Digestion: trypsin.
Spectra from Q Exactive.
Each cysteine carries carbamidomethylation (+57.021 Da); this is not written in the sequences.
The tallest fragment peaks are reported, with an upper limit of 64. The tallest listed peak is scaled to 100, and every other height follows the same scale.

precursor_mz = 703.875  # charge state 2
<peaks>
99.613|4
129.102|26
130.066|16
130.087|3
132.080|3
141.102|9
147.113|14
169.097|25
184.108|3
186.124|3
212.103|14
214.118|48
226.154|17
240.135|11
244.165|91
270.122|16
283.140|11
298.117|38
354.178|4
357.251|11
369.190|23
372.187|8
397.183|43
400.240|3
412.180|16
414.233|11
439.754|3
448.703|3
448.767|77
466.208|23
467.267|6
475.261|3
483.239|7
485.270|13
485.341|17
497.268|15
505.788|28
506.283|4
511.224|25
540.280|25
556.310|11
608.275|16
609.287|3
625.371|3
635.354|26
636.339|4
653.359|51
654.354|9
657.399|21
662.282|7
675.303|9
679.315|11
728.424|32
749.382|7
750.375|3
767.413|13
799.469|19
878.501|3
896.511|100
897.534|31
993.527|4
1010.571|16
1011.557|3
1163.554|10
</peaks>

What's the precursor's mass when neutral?
1405.735 Da; that is (m/z − 1.00728) times 2.

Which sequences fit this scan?
(pyro)-QWVNPAAGDKLPK (99%)

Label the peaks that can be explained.
147.11 -> y1, 244.17 -> y2, 357.25 -> y3, 485.34 -> y4, 657.40 -> y6, 728.42 -> y7, 799.47 -> y8, 400.24 -> y8^2, 896.51 -> y9, 448.77 -> y9^2, 1010.57 -> y10, 505.79 -> y10^2, 298.12 -> b2, 397.18 -> b3, 511.22 -> b4, 608.28 -> b5, 679.32 -> b6, 129.10 -> y1-18, 130.09 -> y1-17, 226.15 -> y2-18, 878.50 -> y9-18, 439.75 -> y9-18^2, 993.53 -> y10-17, 497.27 -> y10-17^2, 662.28 -> b6-17, 270.12 -> a2, 369.19 -> a3, 141.10 -> int(PA-28), 169.10 -> int(PA), 184.11 -> int(NP-28), 186.12 -> int(VN-28), 212.10 -> int(NP), 214.12 -> int(VN), 240.14 -> int(PAA), 283.14 -> int(NPA), 354.18 -> int(NPAA), 372.19 -> int(AGDK), 412.18 -> int(PAAGD), 414.23 -> int(GDKL), 540.28 -> int(PAAGDK)

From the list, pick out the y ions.
y1, y2, y3, y4, y6, y7, y8, y9 and y10.

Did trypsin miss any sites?
1 missed, following K10.